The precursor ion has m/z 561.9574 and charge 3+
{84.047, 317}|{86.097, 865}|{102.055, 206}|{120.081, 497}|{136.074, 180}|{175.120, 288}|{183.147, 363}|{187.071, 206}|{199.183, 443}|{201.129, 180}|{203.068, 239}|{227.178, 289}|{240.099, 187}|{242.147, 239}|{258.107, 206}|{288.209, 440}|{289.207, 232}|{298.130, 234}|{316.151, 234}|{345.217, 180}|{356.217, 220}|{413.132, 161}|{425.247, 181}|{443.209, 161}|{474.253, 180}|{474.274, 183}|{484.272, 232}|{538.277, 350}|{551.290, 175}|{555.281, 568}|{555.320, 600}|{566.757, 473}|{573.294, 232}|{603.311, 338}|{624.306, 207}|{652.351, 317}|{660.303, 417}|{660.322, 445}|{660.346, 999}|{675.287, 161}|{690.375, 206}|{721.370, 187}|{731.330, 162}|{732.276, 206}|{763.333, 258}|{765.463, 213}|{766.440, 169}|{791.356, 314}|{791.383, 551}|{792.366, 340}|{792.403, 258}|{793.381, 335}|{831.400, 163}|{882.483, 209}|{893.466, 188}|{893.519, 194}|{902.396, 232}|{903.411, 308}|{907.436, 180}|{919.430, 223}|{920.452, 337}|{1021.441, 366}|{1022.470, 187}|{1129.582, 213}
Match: LIEQAPIQMGEEAVR
Estimated confidence: 0.99
Mods: none
Calculated monoisotopic mass: 1682.8662 Da
Error: -9.4 ppm
Explained intensity: 33%
Bond coverage: 10 of 14
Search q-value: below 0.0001
Protein: Telomere-associated protein RIF1 (RIF1, Q5UIP0)
Location: 169-183
Taxon: Homo sapiens
Order taken from the database: P6-I7, E12-V14
Assigned peaks: 86.097 (immonium L/I), 102.055 (immonium E), 175.120 (y1), 199.183 (a2), 227.178 (b2), 356.217 (b3), 474.274 (y4), 484.272 (b4), 538.277 (b5-NH3), 555.320 (b5), 603.311 (y5), 660.322 (y6), 765.463 (b7), 791.383 (y7), 893.519 (b8), 902.396 (y8-NH3), 919.430 (y8), 1129.582 (y10)

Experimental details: Species: Homo sapiens. Sample details: material: induced pluripotent stem cells; strain: 32R1-P32. Cleaved with trypsin. Acquired on TripleTOF 5600.